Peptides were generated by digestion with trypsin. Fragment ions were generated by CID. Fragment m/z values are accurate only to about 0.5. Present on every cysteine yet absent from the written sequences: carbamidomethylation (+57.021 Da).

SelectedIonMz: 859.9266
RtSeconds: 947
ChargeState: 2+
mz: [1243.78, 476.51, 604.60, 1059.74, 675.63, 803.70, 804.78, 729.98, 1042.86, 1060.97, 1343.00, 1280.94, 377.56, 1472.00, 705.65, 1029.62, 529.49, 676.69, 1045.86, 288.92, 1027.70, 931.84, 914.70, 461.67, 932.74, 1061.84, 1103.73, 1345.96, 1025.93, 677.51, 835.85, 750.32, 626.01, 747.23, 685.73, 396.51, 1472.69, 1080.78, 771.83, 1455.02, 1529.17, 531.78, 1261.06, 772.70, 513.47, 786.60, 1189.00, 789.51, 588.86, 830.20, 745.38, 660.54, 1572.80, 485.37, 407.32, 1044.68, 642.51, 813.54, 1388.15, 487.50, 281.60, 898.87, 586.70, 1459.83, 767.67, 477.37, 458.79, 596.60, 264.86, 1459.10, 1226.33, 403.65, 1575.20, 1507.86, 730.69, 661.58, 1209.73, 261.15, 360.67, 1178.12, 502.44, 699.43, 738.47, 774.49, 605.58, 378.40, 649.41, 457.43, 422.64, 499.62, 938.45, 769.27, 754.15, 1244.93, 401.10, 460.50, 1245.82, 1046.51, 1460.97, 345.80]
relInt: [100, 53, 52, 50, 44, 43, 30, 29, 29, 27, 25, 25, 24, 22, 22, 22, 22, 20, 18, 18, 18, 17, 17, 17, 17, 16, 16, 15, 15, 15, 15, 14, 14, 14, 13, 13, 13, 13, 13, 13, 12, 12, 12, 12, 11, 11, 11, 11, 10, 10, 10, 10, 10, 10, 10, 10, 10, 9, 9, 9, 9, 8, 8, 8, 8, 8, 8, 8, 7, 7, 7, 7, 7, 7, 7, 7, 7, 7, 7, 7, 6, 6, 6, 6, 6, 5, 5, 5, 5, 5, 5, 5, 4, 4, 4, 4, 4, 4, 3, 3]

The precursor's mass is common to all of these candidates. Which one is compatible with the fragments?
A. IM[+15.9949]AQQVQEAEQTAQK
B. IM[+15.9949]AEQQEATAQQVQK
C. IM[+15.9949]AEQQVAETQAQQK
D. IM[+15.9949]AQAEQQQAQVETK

D, that is, IM[+15.9949]AQAEQQQAQVETK. Matching b and y ions: 8 for A, 10 for B, 10 for C and 19 for D.

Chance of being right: 99%
Interpreted peaks:
mz,ion
377.56,y3+
476.51,y4+
604.60,y5+
675.63,y6+
803.70,y7+
931.84,y8+
1059.74,y9+
1459.10,y13+
460.50,b4+
660.54,b6+
1044.68,b9+
1243.78,b11+
1343.00,b12+
1472.00,b13+
786.60,y7-NH3+
914.70,y8-NH3+
513.47,b5-H2O+
642.51,b6-H2O+
1027.70,b9-NH3+
378.40,y3+ isotope
477.37,y4+ isotope
605.58,y5+ isotope
676.69,y6+ isotope
1244.93,b11+ isotope